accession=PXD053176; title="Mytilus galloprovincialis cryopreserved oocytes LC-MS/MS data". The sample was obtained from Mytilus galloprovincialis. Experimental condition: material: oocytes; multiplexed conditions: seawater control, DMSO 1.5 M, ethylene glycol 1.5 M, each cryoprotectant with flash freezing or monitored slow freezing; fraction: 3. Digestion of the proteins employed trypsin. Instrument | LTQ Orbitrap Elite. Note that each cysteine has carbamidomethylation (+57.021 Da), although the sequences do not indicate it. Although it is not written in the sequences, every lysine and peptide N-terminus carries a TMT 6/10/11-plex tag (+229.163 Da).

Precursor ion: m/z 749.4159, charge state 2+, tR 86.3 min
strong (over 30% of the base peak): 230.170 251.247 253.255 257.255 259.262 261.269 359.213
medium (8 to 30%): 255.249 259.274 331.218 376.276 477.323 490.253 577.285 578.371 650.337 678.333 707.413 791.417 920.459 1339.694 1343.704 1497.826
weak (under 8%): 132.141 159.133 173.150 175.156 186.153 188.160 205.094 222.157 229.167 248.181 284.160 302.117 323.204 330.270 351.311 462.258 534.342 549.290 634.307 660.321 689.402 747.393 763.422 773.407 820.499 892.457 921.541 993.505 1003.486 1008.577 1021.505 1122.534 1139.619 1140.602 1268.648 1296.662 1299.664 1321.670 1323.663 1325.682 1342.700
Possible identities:
* EMSTIETTK (confidence 99%)
Precursor error: +0.7 ppm | Intensity explained: 41% | Bonds covered: 8 of 8 | Protein: Major vault protein (MGAL_10B062589, A0A8B6C847) | Measured neutral mass: 1496.817 Da | Order taken from the database: none
Peak labels: 230.170 is tag ion, 331.218 is a1, 359.213 is b1, 376.276 is y1, 462.258 is a2, 477.323 is y2, 490.253 is b2, 549.290 is a3, 577.285 is b3, 578.371 is y3, 650.337 is a4, 660.321 is b4-H2O, 678.333 is b4, 689.402 is y4-H2O, 707.413 is y4, 763.422 is a5, 773.407 is b5-H2O, 791.417 is b5, 820.499 is y5, 920.459 is b6, 921.541 is y6, 1008.577 is y7, 1021.505 is b7, 1139.619 is y8, 1497.826 is precursor